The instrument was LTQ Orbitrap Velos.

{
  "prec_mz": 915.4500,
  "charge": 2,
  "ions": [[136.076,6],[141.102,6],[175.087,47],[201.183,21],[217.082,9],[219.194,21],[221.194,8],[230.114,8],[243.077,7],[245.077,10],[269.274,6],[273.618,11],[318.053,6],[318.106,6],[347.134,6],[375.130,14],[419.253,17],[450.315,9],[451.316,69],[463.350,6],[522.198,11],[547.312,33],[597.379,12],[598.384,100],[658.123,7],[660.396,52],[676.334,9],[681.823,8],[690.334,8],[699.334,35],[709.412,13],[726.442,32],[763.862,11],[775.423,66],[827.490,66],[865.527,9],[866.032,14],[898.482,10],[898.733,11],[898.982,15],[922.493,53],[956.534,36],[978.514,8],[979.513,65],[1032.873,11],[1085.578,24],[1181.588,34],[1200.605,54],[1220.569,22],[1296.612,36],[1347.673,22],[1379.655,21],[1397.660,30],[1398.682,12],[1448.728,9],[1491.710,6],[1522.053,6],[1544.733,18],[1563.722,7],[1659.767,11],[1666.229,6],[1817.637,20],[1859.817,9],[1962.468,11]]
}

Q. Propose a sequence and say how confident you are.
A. (+304.21)-NDELT(+79.97)M(+15.99)QFK(+304.21) (confident, 99%)

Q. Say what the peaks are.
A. {"419.253": "b1", "451.316": "y1", "598.384": "y2", "709.412": "y3-NH3", "726.442": "y3", "1296.612": "y7"}

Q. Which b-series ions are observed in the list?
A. b1.

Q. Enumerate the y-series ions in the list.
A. y1, y2, y3 and y7.

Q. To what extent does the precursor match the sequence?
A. The mass error is -2.0 ppm, as the calculated m/z is 915.4519.

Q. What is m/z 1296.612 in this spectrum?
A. Identity of m/z 1296.612: y7 - the last 7 residues (ELTMQFK), charge 1+.